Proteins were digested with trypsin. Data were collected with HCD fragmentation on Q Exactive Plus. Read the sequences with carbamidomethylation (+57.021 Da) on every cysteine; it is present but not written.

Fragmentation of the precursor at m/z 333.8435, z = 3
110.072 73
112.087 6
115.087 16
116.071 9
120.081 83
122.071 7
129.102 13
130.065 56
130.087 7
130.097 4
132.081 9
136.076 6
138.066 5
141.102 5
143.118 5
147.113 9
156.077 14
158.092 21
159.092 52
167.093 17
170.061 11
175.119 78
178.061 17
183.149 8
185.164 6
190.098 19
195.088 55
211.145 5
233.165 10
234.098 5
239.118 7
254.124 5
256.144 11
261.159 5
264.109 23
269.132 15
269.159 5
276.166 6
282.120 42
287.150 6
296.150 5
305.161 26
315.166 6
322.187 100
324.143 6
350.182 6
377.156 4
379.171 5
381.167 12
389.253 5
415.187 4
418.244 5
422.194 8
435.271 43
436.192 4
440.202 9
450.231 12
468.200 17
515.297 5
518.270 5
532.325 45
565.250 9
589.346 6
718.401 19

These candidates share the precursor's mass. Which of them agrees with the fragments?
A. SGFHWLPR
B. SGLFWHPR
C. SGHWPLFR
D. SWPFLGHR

(C)

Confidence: 99%
Identified fragments:
110.072: imm H
112.087: imm R-NH3
120.081: imm F
158.092: y1-NH3
159.092: imm W
167.093: int(GH-CO)
175.119: y1
183.149: int(PL-CO)
195.088: int(GH)
211.145: int(PL)
233.165: int(LF-CO)
254.124: a3
261.159: int(LF)
264.109: b3-H2O
282.120: b3
296.150: int(HW-CO)
305.161: y2-NH3
322.187: y2
324.143: int(HW)
381.167: int(GHW)
418.244: y3-NH3
435.271: y3
440.202: a4
468.200: b4
515.297: y4-NH3
532.325: y4
565.250: b5
718.401: y5